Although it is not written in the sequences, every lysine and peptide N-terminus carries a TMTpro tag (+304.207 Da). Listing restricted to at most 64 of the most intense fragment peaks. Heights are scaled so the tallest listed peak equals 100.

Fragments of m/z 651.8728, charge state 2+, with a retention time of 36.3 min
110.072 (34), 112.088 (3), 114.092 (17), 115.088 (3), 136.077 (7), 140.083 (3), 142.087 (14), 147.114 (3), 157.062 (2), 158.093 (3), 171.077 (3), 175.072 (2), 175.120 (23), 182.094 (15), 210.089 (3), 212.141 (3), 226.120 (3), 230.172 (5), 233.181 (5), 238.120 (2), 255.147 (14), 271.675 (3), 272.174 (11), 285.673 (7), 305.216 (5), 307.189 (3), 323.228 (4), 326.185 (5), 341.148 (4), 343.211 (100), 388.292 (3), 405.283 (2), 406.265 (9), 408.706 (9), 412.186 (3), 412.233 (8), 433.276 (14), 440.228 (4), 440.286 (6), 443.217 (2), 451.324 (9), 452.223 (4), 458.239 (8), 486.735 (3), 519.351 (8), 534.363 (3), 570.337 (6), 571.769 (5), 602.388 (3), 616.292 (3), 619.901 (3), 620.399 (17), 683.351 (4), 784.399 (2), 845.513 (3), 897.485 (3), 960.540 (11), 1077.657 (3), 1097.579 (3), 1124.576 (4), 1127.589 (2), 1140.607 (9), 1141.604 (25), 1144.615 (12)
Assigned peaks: 175.120: y1, 272.174: y2, 343.211: y3, 458.239: y4, 683.351: y6, 784.399: y7, 897.485: y8, 406.265: b1, 519.351: b2, 620.399: b3, 845.513: b5, 960.540: b6, 158.093: y1-NH3, 255.147: y2-NH3, 326.185: y3-NH3, 440.228: y4-H2O, 602.388: b3-H2O, 226.120: internal PQ, 341.148: internal PQN(deam), 412.186: internal PQN(deam)A, 112.088: immonium R-NH3, 305.216: intact tag
First choice: TITPQN(deam)APR
Reliability: near certain, 99%
PTMs: deamidation on N6
Chemical formula: C50[13C]7H96N14[15N]2O18
Theoretical neutral mass: 1301.7264 Da
Share of listed intensity explained: 47%
Cleavages seen: 7 of 8
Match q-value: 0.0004
From protein: Bcl-2-associated transcription factor 1 (Bclaf1, Q8K019)
Residues: 303-311
Taxon: Mus musculus

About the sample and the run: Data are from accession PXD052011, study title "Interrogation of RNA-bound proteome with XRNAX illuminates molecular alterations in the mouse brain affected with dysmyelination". Taxon: Mus musculus. Conditions of this sample: material: whole brain. Peptides were generated by digestion with trypsin. Which instrument and fragmentation? Q Exactive HF-X and HCD.